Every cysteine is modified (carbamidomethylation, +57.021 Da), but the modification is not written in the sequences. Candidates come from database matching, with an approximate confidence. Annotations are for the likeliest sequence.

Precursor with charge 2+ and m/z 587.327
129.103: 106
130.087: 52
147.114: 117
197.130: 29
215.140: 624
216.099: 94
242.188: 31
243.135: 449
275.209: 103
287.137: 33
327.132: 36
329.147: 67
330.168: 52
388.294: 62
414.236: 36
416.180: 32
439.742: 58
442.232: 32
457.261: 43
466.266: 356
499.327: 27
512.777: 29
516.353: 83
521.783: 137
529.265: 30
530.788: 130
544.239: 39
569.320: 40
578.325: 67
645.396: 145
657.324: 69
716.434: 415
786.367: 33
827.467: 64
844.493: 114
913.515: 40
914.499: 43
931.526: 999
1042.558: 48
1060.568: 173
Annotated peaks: 147.114 is y1+ +K | 275.209 is y2+ +K | 388.294 is y3+ +L | 516.353 is y4+ +Q | 645.396 is y5+ +E | 716.434 is y6+ +A | 844.493 is y7+ +Q | 931.526 is y8+ +S | 466.266 is y8++ | 1060.568 is y9+ +E | 530.788 is y9++ | 243.135 is b2+ +LE | 330.168 is b3+ +S | 529.265 is b5+ +QA | 786.367 is b7+ +EQ | 129.103 is y1-H2O+ | 130.087 is y1-NH3+ | 499.327 is y4-NH3+ | 827.467 is y7-NH3+ | 414.236 is y7-NH3++ | 913.515 is y8-H2O+ | 914.499 is y8-NH3+ | 457.261 is y8-H2O++ | 1042.558 is y9-H2O+ | 521.783 is y9-H2O++ | 215.140 is a2+ | 578.325 is precursor-H2O++ | 216.099 is SQ internal | 242.188 is LK internal | 287.137 is SQA internal | 329.147 is QAE internal | 416.180 is ESQA internal | 442.232 is AEQL internal
Best candidate: LESQAEQLKK
Chance of being right: 99%
Mods: none
Intensity explained: 94%
From protein: Putative hydroxylamine oxidoreductase hao (hao, Q1Q5N7)
Taxon: Kuenenia stuttgartiensis
Neutral mass: 1172.639 Da

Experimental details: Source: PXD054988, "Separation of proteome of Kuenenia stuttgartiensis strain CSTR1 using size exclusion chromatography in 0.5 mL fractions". Sampled organism(s): Candidatus Kuenenia stuttgartensis. Experimental condition: run type: fraction series; strain: CSTR1; material: cell extract; extract: size exclusion fraction F3 (0.5 mL); fraction: F3. The protein sample was treated with trypsin for digestion. MS instrument: Orbitrap Fusion | fragmentation: HCD.